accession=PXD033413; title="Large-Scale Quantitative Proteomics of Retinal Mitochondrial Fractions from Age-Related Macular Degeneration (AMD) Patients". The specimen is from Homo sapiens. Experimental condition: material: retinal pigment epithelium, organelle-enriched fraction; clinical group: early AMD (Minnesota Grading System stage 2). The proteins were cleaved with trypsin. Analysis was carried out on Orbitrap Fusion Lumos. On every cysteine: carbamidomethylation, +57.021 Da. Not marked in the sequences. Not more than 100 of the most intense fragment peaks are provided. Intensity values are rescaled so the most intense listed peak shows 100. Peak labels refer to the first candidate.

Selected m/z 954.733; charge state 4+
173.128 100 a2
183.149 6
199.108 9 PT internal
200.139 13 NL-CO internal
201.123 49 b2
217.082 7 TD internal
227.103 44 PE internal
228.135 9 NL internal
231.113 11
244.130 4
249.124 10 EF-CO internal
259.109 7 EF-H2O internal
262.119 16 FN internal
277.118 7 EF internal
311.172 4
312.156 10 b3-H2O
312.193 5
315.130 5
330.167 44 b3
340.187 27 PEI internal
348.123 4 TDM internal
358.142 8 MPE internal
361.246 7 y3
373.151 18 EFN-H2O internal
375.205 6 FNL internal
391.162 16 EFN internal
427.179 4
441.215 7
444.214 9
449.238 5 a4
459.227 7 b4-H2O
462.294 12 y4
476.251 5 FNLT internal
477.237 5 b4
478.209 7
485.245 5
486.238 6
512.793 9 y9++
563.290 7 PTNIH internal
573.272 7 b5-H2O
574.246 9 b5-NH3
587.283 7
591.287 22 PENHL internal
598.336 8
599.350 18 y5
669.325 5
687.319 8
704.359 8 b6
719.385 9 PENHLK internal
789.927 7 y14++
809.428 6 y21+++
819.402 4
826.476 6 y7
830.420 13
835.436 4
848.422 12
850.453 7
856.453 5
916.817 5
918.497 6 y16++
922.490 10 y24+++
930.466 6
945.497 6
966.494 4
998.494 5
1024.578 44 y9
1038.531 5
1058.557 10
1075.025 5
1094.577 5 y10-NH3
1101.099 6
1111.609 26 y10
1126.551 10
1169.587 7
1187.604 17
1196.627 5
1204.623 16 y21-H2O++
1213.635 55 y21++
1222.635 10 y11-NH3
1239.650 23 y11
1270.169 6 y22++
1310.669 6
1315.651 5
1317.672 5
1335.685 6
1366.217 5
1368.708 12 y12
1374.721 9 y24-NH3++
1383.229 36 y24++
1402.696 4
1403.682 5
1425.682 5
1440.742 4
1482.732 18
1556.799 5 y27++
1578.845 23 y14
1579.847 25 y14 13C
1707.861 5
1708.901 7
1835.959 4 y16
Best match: TVEFNLTDMPEIPENHLKEPLEQSPTNIHTTLK, confident, 99%
Mods: none | Formula: C168H267N43O56S | Calculated monoisotopic mass: 3814.9088 Da | Cleavages seen: 17 of 32 | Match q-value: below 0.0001 | Organism: Homo sapiens | Neutral mass: 3814.903 Da | Order not shown by the fragments: T1-V2, N5-L6, T7-M9, P10-E11, P13-L17, K18-E19, P20-L21, P25-T26, N27-I28, T31-K33